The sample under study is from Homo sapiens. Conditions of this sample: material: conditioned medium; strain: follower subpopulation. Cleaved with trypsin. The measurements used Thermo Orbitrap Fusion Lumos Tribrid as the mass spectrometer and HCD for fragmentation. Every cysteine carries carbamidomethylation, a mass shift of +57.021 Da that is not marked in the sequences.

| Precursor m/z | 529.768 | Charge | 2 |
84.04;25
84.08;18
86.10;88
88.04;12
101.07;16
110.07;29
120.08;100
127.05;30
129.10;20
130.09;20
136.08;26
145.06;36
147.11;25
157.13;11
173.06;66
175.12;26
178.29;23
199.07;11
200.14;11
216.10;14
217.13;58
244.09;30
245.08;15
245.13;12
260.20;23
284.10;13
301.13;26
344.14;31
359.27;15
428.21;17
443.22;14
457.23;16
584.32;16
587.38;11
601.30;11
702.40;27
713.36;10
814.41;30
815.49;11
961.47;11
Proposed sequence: PFTEYVFR
Match confidence: 0.90
Also possible: none in contention
Chemical formula: C52H71N11O13
Monoisotopic mass: 1057.5233 Da
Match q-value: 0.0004
Organism: Homo sapiens
Order not shown by the fragments: Y5-F7
Fragment assignments:
84.04;25 = immonium E-H2O
84.08;18 = n/a
86.10;88 = n/a
88.04;12 = n/a
101.07;16 = n/a
110.07;29 = n/a
120.08;100 = immonium F
127.05;30 = n/a
129.10;20 = n/a
130.09;20 = n/a
136.08;26 = immonium Y
145.06;36 = n/a
147.11;25 = n/a
157.13;11 = n/a
173.06;66 = n/a
175.12;26 = y1
178.29;23 = n/a
199.07;11 = n/a
200.14;11 = n/a
216.10;14 = n/a
217.13;58 = a2
244.09;30 = n/a
245.08;15 = n/a
245.13;12 = b2
260.20;23 = n/a
284.10;13 = n/a
301.13;26 = n/a
344.14;31 = n/a
359.27;15 = n/a
428.21;17 = n/a
443.22;14 = n/a
457.23;16 = n/a
584.32;16 = y4
587.38;11 = n/a
601.30;11 = n/a
702.40;27 = n/a
713.36;10 = y5
814.41;30 = y6
815.49;11 = n/a
961.47;11 = y7